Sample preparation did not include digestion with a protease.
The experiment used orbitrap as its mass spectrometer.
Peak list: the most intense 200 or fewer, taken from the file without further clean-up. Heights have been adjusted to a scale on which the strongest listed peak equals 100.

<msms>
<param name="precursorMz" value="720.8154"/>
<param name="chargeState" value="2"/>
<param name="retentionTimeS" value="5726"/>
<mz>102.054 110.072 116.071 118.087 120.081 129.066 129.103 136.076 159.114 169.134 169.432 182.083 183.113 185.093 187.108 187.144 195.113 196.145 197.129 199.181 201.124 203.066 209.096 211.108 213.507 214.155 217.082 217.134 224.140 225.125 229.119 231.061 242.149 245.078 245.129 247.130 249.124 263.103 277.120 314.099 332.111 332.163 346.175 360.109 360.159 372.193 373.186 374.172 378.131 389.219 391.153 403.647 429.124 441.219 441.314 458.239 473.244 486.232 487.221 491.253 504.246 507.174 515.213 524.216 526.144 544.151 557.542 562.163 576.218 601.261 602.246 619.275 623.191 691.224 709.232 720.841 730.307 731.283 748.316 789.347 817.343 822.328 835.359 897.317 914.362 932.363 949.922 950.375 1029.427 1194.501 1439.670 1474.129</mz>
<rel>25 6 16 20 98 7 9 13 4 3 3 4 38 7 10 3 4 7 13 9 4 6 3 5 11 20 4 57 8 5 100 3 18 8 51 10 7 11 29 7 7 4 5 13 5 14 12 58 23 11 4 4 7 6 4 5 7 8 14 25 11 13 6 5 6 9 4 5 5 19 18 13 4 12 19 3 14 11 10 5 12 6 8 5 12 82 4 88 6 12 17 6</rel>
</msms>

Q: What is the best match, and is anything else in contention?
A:
1) QLFDDESDPFEV (99%)

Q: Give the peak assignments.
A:
118.087,y1 +V
247.130,y2 +E
491.253,y4 +PF
242.149,b2 +QL
389.219,b3 +F
504.246,b4 +D
619.275,b5 +D
748.316,b6 +E
950.375,b8 +SD
1194.501,b10 +PF
229.119,y2-18
473.244,y4-18
224.140,b2-18
225.125,b2-17
372.193,b3-17
486.232,b4-18
487.221,b4-17
601.261,b5-18
602.246,b5-17
730.307,b6-18
817.343,b7-18
932.363,b8-18
1029.427,b9-18
214.155,a2
203.066,SD internal
217.082,ES internal
217.134,PF-28 internal
231.061,DD internal
245.078,DE internal
245.129,PF internal
249.124,FE-28 internal
263.103,FD internal
277.120,FE internal
314.099,DES-18 internal
332.111,DES internal
360.159,DPF internal
374.172,PFE internal
378.131,FDD internal
507.174,FDDE internal
102.054,immonium E
120.081,immonium F

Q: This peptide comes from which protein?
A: SERPINE1 mRNA-binding protein 1 (SERBP1, Q8NC51), residues 19 to 30.

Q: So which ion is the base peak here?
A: Identity of m/z 229.119: y2-18 - the last 2 residues (EV), charge 1+ after loss of water.

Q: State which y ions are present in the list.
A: y1, y2 and y4.

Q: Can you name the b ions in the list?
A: b2, b3, b4, b5, b6, b8 and b10.